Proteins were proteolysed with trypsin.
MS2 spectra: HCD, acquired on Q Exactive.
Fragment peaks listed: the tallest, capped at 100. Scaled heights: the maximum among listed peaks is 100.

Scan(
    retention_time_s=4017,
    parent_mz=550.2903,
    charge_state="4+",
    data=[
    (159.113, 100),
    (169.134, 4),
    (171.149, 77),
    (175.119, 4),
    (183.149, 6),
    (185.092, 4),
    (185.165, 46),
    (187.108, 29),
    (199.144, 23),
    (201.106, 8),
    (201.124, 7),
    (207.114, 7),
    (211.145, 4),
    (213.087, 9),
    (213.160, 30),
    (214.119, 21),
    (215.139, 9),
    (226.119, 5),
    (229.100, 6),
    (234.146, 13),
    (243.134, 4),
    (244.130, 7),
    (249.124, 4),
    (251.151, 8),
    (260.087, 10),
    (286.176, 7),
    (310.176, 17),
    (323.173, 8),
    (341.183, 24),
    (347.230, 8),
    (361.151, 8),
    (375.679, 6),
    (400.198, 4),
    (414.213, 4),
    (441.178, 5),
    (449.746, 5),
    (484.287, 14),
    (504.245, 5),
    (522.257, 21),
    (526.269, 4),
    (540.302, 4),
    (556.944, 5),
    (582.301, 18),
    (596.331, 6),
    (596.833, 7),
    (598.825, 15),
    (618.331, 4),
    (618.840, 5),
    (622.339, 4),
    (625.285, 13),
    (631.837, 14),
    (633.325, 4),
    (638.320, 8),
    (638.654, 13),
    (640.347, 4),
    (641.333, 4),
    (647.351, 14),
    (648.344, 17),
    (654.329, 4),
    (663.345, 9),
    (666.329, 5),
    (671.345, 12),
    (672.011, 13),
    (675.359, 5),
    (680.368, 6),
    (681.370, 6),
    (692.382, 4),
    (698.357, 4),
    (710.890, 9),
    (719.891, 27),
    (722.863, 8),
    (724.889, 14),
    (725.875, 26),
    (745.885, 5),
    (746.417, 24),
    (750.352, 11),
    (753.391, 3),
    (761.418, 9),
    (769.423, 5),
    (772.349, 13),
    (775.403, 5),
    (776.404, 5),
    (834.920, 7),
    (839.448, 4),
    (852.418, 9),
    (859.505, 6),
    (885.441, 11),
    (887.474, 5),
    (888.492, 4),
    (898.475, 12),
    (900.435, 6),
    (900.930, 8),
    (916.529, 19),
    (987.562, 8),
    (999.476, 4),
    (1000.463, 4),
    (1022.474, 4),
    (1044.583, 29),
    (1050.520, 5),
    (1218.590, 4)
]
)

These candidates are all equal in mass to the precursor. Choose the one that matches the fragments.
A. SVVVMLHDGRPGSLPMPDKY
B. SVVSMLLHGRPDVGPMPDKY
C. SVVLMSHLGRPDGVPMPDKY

Best fit: C

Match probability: 0.99
What each peak is: 310.176 -> y2 | 522.257 -> y4 | 750.352 -> y6 | 375.679 -> y6^2+ | 666.329 -> y12^2+ | 722.863 -> y13^2+ | 834.920 -> y15^2+ | 556.944 -> y15^3+ | 900.435 -> y16^2+ | 638.320 -> y17^3+ | 671.345 -> y18^3+ | 187.108 -> b2 | 286.176 -> b3 | 675.359 -> b13^2+ | 724.889 -> b14^2+ | 887.474 -> b17^2+ | 504.245 -> y4-H2O | 159.113 -> a2 | 341.183 -> PDK internal | 441.178 -> PMPD internal | 638.654 -> y17^3+ isotope | 900.930 -> y16^2+ isotope